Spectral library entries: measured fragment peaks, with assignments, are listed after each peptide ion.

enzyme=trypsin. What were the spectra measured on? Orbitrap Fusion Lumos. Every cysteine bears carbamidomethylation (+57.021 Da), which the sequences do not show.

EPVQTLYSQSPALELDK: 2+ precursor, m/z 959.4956
mz[101.071]=0.10 "immonium Q"
mz[117.102]=0.10
mz[129.102]=0.06 "y1-H2O"
mz[130.086]=0.05 "y1-NH3"
mz[136.076]=0.10 "immonium Y"
mz[147.113]=0.11 "y1"
mz[169.097]=0.09 "internal PA"
mz[169.133]=0.10 "internal PV-CO"
mz[181.097]=0.10
mz[184.108]=0.03
mz[185.092]=0.03 "internal SP"
mz[187.144]=0.03 "internal TL-CO"
mz[197.128]=0.07 "internal PV"
mz[199.108]=0.15 "a2"
mz[202.120]=0.03 "internal QT-CO"
mz[209.092]=0.16 "b2-H2O"
mz[212.103]=0.19 "internal QT-H2O"
mz[213.086]=0.06
mz[215.138]=0.05 "internal TL"
mz[216.097]=0.05 "internal SQ"
mz[226.119]=0.03
mz[227.103]=0.08 "b2"
mz[228.134]=0.18 "internal VQ"
mz[230.113]=0.11 "internal QT"
mz[243.134]=0.07 "internal LE"
mz[244.131]=0.03 "y2-H2O"
mz[256.129]=0.07 "internal SPA"
mz[262.139]=0.22 "y2"
mz[280.165]=0.22
mz[282.180]=0.10 "internal PAL"
mz[284.156]=0.04
mz[294.144]=0.06
mz[308.160]=0.15 "b3-H2O"
mz[311.171]=0.19 "internal VQT-H2O"
mz[312.156]=0.04
mz[325.186]=0.45 "internal PVQ"
mz[329.181]=0.08 "internal VQT"
mz[343.196]=0.06 "internal QTL"
mz[356.216]=0.03 "internal LEL"
mz[367.158]=0.03
mz[369.212]=0.05 "internal SPAL"
mz[375.223]=0.26 "y3"
mz[383.229]=0.04
mz[408.222]=0.16
mz[411.223]=0.27 "internal PALE"
mz[426.236]=0.07 "a4"
mz[436.219]=0.19 "b4-H2O"
mz[454.231]=0.07 "b4"
mz[466.191]=0.05 "internal YSQS"
mz[471.240]=0.06
mz[480.246]=0.07
mz[486.255]=0.14 "y4-H2O"
mz[493.241]=0.12
mz[498.255]=0.14
mz[502.229]=0.11
mz[504.266]=0.32 "y4"
mz[519.254]=0.86
mz[524.308]=0.10 "internal PALEL"
mz[537.266]=0.40 "b5-H2O"
mz[555.278]=0.07 "b5"
mz[566.295]=0.03
mz[575.277]=0.04
mz[584.299]=0.04
mz[587.318]=0.04
mz[604.340]=0.07
mz[611.339]=0.06
mz[617.352]=0.24 "y5"
mz[622.349]=0.03
mz[632.338]=0.26
mz[639.334]=0.20 "internal PALELD"
mz[650.351]=0.11 "b6-H2O"
mz[663.359]=0.04
mz[668.360]=0.06 "b6"
mz[688.389]=0.04 "y6"
mz[695.336]=0.03
mz[702.363]=0.03
mz[713.344]=0.06
mz[726.366]=0.08
mz[747.364]=0.05
mz[767.427]=0.08 "y7-H2O"
mz[785.439]=1.00 "y7"
mz[813.410]=0.05 "b7-H2O"
mz[826.424]=0.03
mz[831.421]=0.05 "b7"
mz[854.456]=0.03 "y8-H2O"
mz[872.470]=0.49 "y8"
mz[876.413]=0.05
mz[983.506]=0.14 "y9-NH3"
mz[1000.531]=0.10 "y9"
mz[1069.544]=0.05 "y10-H2O"
mz[1087.560]=0.64 "y10"
mz[1115.540]=0.03 "b10-H2O"
mz[1232.603]=0.06 "y11-H2O"
mz[1250.625]=0.63 "y11"
mz[1363.707]=0.27 "y12"
mz[1446.725]=0.03
mz[1464.755]=0.23 "y13"
mz[1466.774]=0.04
mz[1576.818]=0.03
mz[1593.808]=0.03
Confidence in the match: 99%

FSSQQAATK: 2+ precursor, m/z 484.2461
mz[101.071]=0.04 "immonium Q"
mz[102.055]=0.01
mz[103.054]=0.02
mz[105.066]=0.04
mz[110.071]=0.15
mz[120.081]=1.00 "immonium F"
mz[129.066]=0.02
mz[129.102]=0.09 "y1-H2O"
mz[130.086]=0.03 "y1-NH3"
mz[131.081]=0.02
mz[136.076]=0.05
mz[147.113]=0.06 "y1"
mz[158.092]=0.02
mz[159.076]=0.02
mz[159.092]=0.02
mz[162.091]=0.12
mz[167.093]=0.05
mz[175.071]=0.02 "internal SS"
mz[175.119]=0.08
mz[181.061]=0.02
mz[189.103]=0.04
mz[198.087]=0.01
mz[199.071]=0.01
mz[200.103]=0.02 "internal QA"
mz[207.113]=0.39 "a2"
mz[209.104]=0.03
mz[216.098]=0.07
mz[217.097]=0.16 "b2-H2O"
mz[230.150]=0.02 "y2-H2O"
mz[235.107]=0.15 "b2"
mz[240.097]=0.02
mz[248.161]=0.07 "y2"
mz[257.124]=0.02 "internal QQ"
mz[271.139]=0.02 "internal QAA"
mz[280.177]=0.02
mz[285.117]=0.02
mz[288.134]=0.05
mz[304.129]=0.03 "b3-H2O"
mz[311.134]=0.03
mz[312.178]=0.02
mz[319.198]=0.09 "y3"
mz[336.129]=0.02
mz[344.157]=0.04
mz[354.138]=0.04
mz[355.154]=0.01
mz[368.196]=0.02
mz[376.194]=0.01
mz[377.204]=0.07
mz[382.172]=0.01
mz[390.235]=0.13 "y4"
mz[415.194]=0.04 "internal SQQA"
mz[425.176]=0.02
mz[431.187]=0.02 "internal SSQQ"
mz[433.216]=0.03
mz[440.237]=0.02
mz[444.261]=0.02
mz[466.197]=0.02
mz[490.237]=0.10
mz[500.288]=0.03 "y5-H2O"
mz[501.269]=0.05 "y5-NH3"
mz[511.277]=0.06
mz[518.294]=0.12 "y5"
mz[545.305]=0.07
mz[559.253]=0.01
mz[563.261]=0.02
mz[573.260]=0.02
mz[577.269]=0.12
mz[587.279]=0.01
mz[596.352]=0.09
mz[616.342]=0.09
mz[629.325]=0.07 "y6-NH3"
mz[637.273]=0.02
mz[640.317]=0.04
mz[646.361]=0.06
mz[651.285]=0.01
mz[661.326]=0.05
mz[664.301]=0.17
mz[669.321]=0.06
mz[674.305]=0.02
mz[677.304]=0.03
mz[711.391]=0.02
mz[715.371]=0.03 "y7-H2O"
mz[716.365]=0.03 "y7-NH3"
mz[717.342]=0.02
mz[733.384]=0.40 "y7"
mz[735.338]=0.19
mz[746.337]=0.02
mz[753.402]=0.02
mz[767.366]=0.03
mz[774.413]=0.03
mz[784.386]=0.03
mz[784.394]=0.02
mz[802.407]=0.03 "y8-H2O"
mz[803.392]=0.04 "y8-NH3"
mz[804.373]=0.03
mz[820.415]=0.33 "y8"
mz[822.371]=0.10
mz[830.400]=0.03
mz[923.471]=0.02
mz[1212.550]=0.02
Confidence in the match: 99%

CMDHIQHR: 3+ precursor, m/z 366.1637
mz[102.000]=0.03
mz[104.052]=0.05 "immonium M"
mz[104.828]=0.03
mz[110.063]=0.07
mz[110.071]=1.00 "immonium H"
mz[112.087]=0.04 "immonium R-NH3"
mz[113.071]=0.04
mz[115.087]=0.04
mz[116.615]=0.06
mz[127.998]=0.05
mz[129.101]=0.07
mz[133.042]=0.12 "a1"
mz[136.075]=0.07
mz[143.780]=0.05
mz[158.092]=0.09 "y1-NH3"
mz[165.077]=0.06
mz[166.060]=0.07
mz[175.119]=0.43 "y1"
mz[199.054]=0.20
mz[202.868]=0.06
mz[216.079]=0.12
mz[223.154]=0.08
mz[225.098]=0.10 "internal DH-CO"
mz[226.950]=0.09
mz[247.059]=0.05
mz[253.094]=0.28 "internal DH"
mz[261.123]=0.06
mz[264.729]=0.07
mz[287.924]=0.08
mz[295.148]=0.06 "y2-NH3"
mz[312.176]=0.16 "y2"
mz[345.693]=0.11 "y5++"
mz[384.137]=0.07
mz[406.184]=0.06
mz[423.207]=0.13 "y3-NH3"
mz[426.112]=0.07
mz[440.233]=0.38 "y3"
mz[499.141]=0.07
mz[516.171]=0.09
mz[553.320]=0.33 "y4"
mz[566.234]=0.11
mz[594.235]=0.07
mz[862.061]=0.07
Confidence in the match: 99%

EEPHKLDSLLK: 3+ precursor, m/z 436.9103
mz[101.107]=0.03 "immonium K"
mz[102.055]=0.25 "a1"
mz[110.071]=0.29 "immonium H"
mz[120.080]=0.03
mz[129.066]=0.15
mz[129.102]=0.69 "y1-H2O"
mz[130.049]=0.04
mz[130.086]=0.63 "y1-NH3"
mz[147.113]=0.62 "y1"
mz[155.118]=0.03
mz[162.103]=0.04
mz[166.061]=0.21
mz[167.081]=0.21
mz[168.065]=0.10
mz[173.128]=0.12 "internal SL-CO"
mz[175.118]=0.04
mz[186.075]=0.03
mz[195.076]=0.37
mz[197.164]=0.05
mz[201.123]=0.08 "internal SL"
mz[203.066]=0.04 "internal DS"
mz[207.124]=0.25 "internal PH-CO"
mz[213.087]=0.34
mz[229.647]=0.03
mz[231.097]=0.61 "a2"
mz[235.118]=0.61 "internal PH"
mz[238.653]=0.04
mz[241.082]=0.29 "b2-H2O"
mz[242.187]=0.06 "y2-H2O"
mz[248.150]=0.05
mz[259.090]=0.09 "b2"
mz[260.196]=0.35 "y2"
mz[266.160]=0.20 "internal HK"
mz[298.141]=0.11 "internal LDS-H2O"
mz[316.150]=0.11 "internal LDS"
mz[325.184]=0.03
mz[333.698]=0.04
mz[336.180]=0.03
mz[344.878]=0.03
mz[357.211]=0.03 "internal KLD"
mz[363.214]=0.16 "internal PHK"
mz[373.222]=0.08
mz[373.282]=0.06 "y3"
mz[373.715]=0.04
mz[387.218]=0.07
mz[400.238]=0.09
mz[408.763]=0.04 "y7++"
mz[409.264]=0.05 "y7++ isotope"
mz[416.203]=0.06 "b7-H2O++"
mz[429.234]=0.07 "internal LDSL"
mz[447.199]=0.12
mz[450.231]=0.09
mz[458.287]=0.04
mz[460.314]=0.29 "y4"
mz[468.790]=0.03
mz[475.192]=0.14 "b4-H2O"
mz[476.296]=0.05 "internal PHKL"
mz[484.749]=0.04
mz[492.212]=0.04
mz[493.257]=0.08
mz[529.335]=0.07
mz[557.327]=0.12 "y5-H2O"
mz[563.299]=0.05
mz[575.339]=0.26 "y5"
mz[581.321]=0.06
mz[591.324]=0.17 "internal PHKLD"
mz[603.287]=0.20 "b5-H2O"
mz[642.423]=0.03
mz[660.349]=0.09
mz[666.389]=0.03
mz[670.418]=0.07 "y6-H2O"
mz[676.379]=0.05
mz[678.355]=0.07 "internal PHKLDS"
mz[688.378]=0.09
mz[688.424]=0.42 "y6"
mz[694.380]=0.13
mz[698.365]=0.04
mz[704.368]=0.03
mz[716.372]=0.13 "b6-H2O"
mz[763.443]=0.33
mz[763.452]=0.05
mz[773.430]=0.05
mz[791.440]=0.34
mz[807.475]=0.11
mz[816.517]=0.56 "y7"
mz[831.398]=0.08 "b7-H2O"
mz[876.533]=0.06
mz[900.413]=0.04
mz[900.433]=0.13
mz[904.522]=0.04
mz[918.429]=0.07 "b8-H2O"
mz[953.576]=1.00 "y8"
mz[963.562]=0.09
mz[986.516]=0.19
mz[1003.520]=0.41
mz[1003.529]=0.03
mz[1013.502]=0.08
mz[1031.511]=0.13 "b9-H2O"
mz[1050.629]=0.84 "y9"
mz[1290.702]=0.29
Confidence in the match: 99%

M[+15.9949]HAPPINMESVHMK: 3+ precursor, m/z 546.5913
mz[102.055]=0.02 "immonium E"
mz[104.053]=0.21 "immonium M"
mz[110.071]=0.21 "immonium H"
mz[129.102]=0.04 "y1-H2O"
mz[130.086]=0.03 "y1-NH3"
mz[141.102]=0.05
mz[147.113]=0.08 "y1"
mz[157.133]=0.03
mz[166.061]=0.03
mz[170.092]=0.07
mz[183.149]=0.06
mz[185.129]=0.04
mz[193.108]=0.06
mz[204.076]=0.02
mz[209.103]=0.02 "internal HA"
mz[213.102]=0.42
mz[218.096]=0.06 "b4-H2O++"
mz[219.087]=0.03
mz[220.109]=0.03
mz[221.103]=0.11 "b2-CH4SO"
mz[227.099]=0.10 "b4++"
mz[229.066]=0.03
mz[233.095]=0.03 "internal ME-CO"
mz[237.098]=0.03
mz[237.135]=0.10 "internal VH"
mz[246.091]=0.04 "internal NM"
mz[261.090]=0.04 "internal ME"
mz[269.106]=0.18 "internal HM"
mz[274.130]=0.03
mz[278.153]=0.18 "y2"
mz[285.101]=0.32 "b2"
mz[292.140]=0.09 "b3-CH4SO"
mz[306.155]=0.03 "internal HAP"
mz[308.196]=0.04 "internal PPI"
mz[324.167]=0.14 "internal SVH"
mz[334.150]=0.64
mz[338.128]=0.04 "b3-H2O"
mz[356.138]=0.76 "b3"
mz[356.675]=0.05 "y6-H2O++"
mz[372.167]=0.03
mz[397.201]=0.04 "y3-H2O"
mz[407.198]=0.06
mz[415.211]=0.48 "y3"
mz[422.239]=0.22 "internal PPIN"
mz[425.211]=0.03
mz[431.203]=0.05 "y7++"
mz[435.199]=0.04
mz[448.253]=0.02
mz[453.192]=1.00 "b4"
mz[454.710]=0.03 "b8++"
mz[479.259]=0.02
mz[479.709]=0.03 "y8-NH3++"
mz[493.278]=0.02
mz[501.241]=0.03
mz[514.279]=0.11 "y4"
mz[522.248]=0.30 "a5"
mz[550.244]=0.29 "b5"
mz[556.254]=0.05
mz[566.232]=0.02
mz[583.308]=0.02
mz[584.252]=0.17
mz[599.332]=0.06 "b6-CH4SO"
mz[601.312]=0.57 "y5"
mz[614.325]=0.03
mz[635.332]=0.14 "a6"
mz[635.341]=0.06
mz[663.329]=0.29 "b6"
mz[665.318]=0.02
mz[670.299]=0.03
mz[698.289]=0.10
mz[712.340]=0.11 "y6-H2O"
mz[713.366]=0.11
mz[715.290]=0.03
mz[730.353]=0.63 "y6"
mz[743.367]=0.05
mz[767.352]=0.03
mz[777.371]=0.52 "b7"
mz[803.386]=0.11
mz[829.332]=0.06
mz[838.390]=0.02
mz[843.381]=0.02 "y7-H2O"
mz[856.448]=0.11
mz[861.394]=0.50 "y7"
mz[863.384]=0.03
mz[871.377]=0.05
mz[908.404]=0.03 "b8"
mz[909.433]=0.05
mz[940.405]=0.03
mz[957.435]=0.03 "y8-H2O"
mz[958.412]=0.17 "y8-NH3"
mz[975.438]=0.66 "y8"
mz[986.411]=0.13
mz[993.517]=0.06
mz[1005.482]=0.04
mz[1071.499]=0.02 "y9-NH3"
mz[1092.543]=0.16
mz[1169.544]=0.02
mz[1185.578]=0.04 "y10"
mz[1265.600]=0.10 "y11-NH3"
mz[1282.625]=0.20 "y11"
Confidence in the match: 99%